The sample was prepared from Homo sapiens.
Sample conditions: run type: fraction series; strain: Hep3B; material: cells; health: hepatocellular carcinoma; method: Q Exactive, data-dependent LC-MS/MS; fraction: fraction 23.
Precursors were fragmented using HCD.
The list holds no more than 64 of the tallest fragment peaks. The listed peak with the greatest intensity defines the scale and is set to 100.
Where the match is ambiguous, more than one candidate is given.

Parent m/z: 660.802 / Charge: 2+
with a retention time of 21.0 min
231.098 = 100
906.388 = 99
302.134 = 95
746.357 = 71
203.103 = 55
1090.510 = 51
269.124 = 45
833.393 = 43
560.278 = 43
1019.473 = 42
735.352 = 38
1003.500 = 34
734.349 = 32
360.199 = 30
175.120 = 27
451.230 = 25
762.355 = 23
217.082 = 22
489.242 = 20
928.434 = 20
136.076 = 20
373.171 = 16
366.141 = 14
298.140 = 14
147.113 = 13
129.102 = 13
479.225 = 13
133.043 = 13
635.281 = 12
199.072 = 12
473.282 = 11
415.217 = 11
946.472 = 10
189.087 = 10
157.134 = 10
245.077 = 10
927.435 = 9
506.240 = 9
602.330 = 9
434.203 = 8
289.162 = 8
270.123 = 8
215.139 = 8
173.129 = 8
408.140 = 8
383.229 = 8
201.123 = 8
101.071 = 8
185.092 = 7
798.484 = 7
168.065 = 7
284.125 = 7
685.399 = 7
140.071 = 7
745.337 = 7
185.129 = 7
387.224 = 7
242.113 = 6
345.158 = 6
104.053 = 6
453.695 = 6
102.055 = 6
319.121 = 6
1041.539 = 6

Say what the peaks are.
175.120 -> y1, 360.199 -> y3, 489.242 -> y4, 560.278 -> y5, 746.357 -> y6, 906.388 -> y7, 453.695 -> y7++, 1019.473 -> y8, 1090.510 -> y9, 231.098 -> b2, 302.134 -> b3, 415.217 -> b4, 284.125 -> b3-H2O, 203.103 -> a2, 387.224 -> a4, 157.134 -> AL-CO internal, 185.129 -> AL internal, 345.158 -> ALC(cam) internal, 101.071 -> imm(Q), 102.055 -> imm(E), 133.043 -> imm(C(cam))

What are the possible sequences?
TEALC(cam)WAEGQR
Certainty: very strong
Competing matches: none in contention

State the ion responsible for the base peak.
m/z: 231.098 | Ion: b2 | Description: the first 2 residues (TE), charge 1+

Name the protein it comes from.
U3 small nucleolar RNA-associated protein 4 homolog (UTP4, Q969X6), residues 63 to 73.